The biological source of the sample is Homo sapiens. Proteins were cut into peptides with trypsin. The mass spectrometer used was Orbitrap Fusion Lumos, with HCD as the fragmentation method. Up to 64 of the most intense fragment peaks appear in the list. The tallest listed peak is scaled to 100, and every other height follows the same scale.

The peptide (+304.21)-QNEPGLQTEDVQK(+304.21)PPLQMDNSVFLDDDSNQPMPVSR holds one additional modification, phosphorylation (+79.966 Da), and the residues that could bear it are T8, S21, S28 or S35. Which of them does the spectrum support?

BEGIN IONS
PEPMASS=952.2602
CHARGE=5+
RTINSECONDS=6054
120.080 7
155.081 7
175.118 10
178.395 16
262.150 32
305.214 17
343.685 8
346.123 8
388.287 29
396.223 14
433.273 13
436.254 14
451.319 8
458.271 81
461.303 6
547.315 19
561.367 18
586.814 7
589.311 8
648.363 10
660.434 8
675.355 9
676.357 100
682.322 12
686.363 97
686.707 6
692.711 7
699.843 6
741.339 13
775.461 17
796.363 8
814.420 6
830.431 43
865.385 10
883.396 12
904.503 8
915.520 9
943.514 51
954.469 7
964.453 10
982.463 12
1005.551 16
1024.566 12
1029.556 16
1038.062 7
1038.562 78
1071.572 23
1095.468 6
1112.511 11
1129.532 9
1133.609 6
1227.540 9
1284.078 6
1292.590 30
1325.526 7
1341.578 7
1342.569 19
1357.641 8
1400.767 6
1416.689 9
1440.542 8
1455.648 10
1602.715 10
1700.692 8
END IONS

S28 is the site: (+304.21)-QNEPGLQTEDVQK(+304.21)PPLQMDNSVFLDDDS(+79.97)NQPMPVSR. With the modification on S28 there is a fit to y11 at 1325.526, y12 at 1440.542 and y14 at 1700.692; with it on S21 there is not. S28, not S35, is consistent with y2 at 262.150, y4 at 458.271 and y6 at 686.363. The ion evidence from b13²⁺ at 1038.562, b10 at 1416.689 and y12 at 1440.542 matches a modified S28 and not a modification on T8.

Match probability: 99%
What each peak is: imm(F) (120.080); int PG (155.081); y1 (175.118); y2 (262.150); whole tag (305.214); y6²⁺ (343.685); int TED (346.123); int PGLQ (396.223); b1 (433.273); int PPLQ (436.254); y4 (458.271); b2 (547.315); int QK(+304.21) (561.367); y5 (589.311); a3 (648.363); int VQK(+304.21) (660.434); b3 (676.357); int PPLQMD (682.322); y6 (686.363); int DVQK(+304.21) (775.461); y7 (814.420); b5 (830.431); a6 (915.520); b6 (943.514); b13-H2O²⁺ (1029.556); b13²⁺ (1038.562); b7 (1071.572); y9 (1095.468); y10-H3PO4 (1112.511); y11-H3PO4 (1227.540); y23-H3PO4²⁺ (1292.590); y11 (1325.526); y23²⁺ (1341.578); y12-H3PO4 (1342.569); b10 (1416.689); y12 (1440.542); y13-H3PO4 (1455.648); y14-H3PO4 (1602.715); y14 (1700.692)